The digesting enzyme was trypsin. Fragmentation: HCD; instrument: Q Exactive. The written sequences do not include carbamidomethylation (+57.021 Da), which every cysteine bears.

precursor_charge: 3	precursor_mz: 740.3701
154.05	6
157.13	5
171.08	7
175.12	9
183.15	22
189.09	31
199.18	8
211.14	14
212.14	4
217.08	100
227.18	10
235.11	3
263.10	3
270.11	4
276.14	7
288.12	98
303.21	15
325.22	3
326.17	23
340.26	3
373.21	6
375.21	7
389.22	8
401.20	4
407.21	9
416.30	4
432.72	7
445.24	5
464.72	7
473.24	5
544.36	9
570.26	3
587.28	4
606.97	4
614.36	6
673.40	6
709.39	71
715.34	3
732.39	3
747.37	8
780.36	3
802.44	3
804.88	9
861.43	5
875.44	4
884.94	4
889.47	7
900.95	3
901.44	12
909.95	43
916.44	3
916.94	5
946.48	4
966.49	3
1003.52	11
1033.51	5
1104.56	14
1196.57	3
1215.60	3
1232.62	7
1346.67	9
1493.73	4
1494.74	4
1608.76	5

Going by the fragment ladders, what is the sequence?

Precursor at m/z 740.3701 and 3+, hence neutral mass 2218.088 Da.

y series, C-terminal residue first, counted from water plus a proton (19.018):
y? 416.30: +397.28 = an unassigned stretch
y? 544.36: +128.06 = Q
y? 673.40: +129.04 = E
y? 802.44: +129.04 = E
y? 889.47: +87.03 = S
y? 1003.52: +114.05 = N
y? 1104.56: +101.04 = T
y? 1232.62: +128.06 = Q
y? 1346.67: +114.05 = N
y? 1493.73: +147.06 = F
y? 1608.76: +115.03 = D
Remainder from the last y ion to MH+: 610.34 = an unassigned stretch

b series, read from the N-terminus, beginning at a proton (1.007):
b2 217.08: +216.07 = maybe D + T, or E + S; order not shown
b3 288.12: +71.04 = A
b4 401.20: +113.08 = L/I

b 401.20 plus y 1608.76 differs from the neutral mass plus two protons by 210.14 = maybe L/I + P; order not shown

Sequence with mass gaps: (216.07 Da)AL(210.14 Da)DFNQTNSEEQ(397.28 Da). I and L are not distinguished.

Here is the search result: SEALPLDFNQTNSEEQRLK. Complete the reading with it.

SE accounts for the 216.07 gap (calc. 216.075).
PL accounts for the 210.14 gap (calc. 210.137).
RLK accounts for the 397.28 gap (calc. 397.280).
Peptide mass: 2218.087 Da (calculated).

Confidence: near certain
Explained peaks: int(LP-CO) (183.15), a(2) (189.09), int(LP) (211.14), b(2) (217.08), int(DF-CO) (235.11), int(DF) (263.10), b(3)-H2O (270.11), b(3) (288.12), int(PLD) (326.17), a(4) (373.21), b(4) (401.20), y(3) (416.30), y(7)²⁺ (445.24), int(PLDF) (473.24), y(4) (544.36), int(PLDFN) (587.28), y(5) (673.40), int(PLDFNQ) (715.34), y(12)²⁺ (747.37), y(6) (802.44), y(13)²⁺ (804.88), y(14)²⁺ (861.43), y(7) (889.47), y(15)-H2O²⁺ (900.95), y(15)-NH3²⁺ (901.44), y(15)²⁺ (909.95), y(16)²⁺ (966.49), y(8) (1003.52), y(9) (1104.56), y(10)-NH3 (1215.60), y(10) (1232.62), y(11) (1346.67), y(12) (1493.73), y(12) iso1 (1494.74), y(13) (1608.76)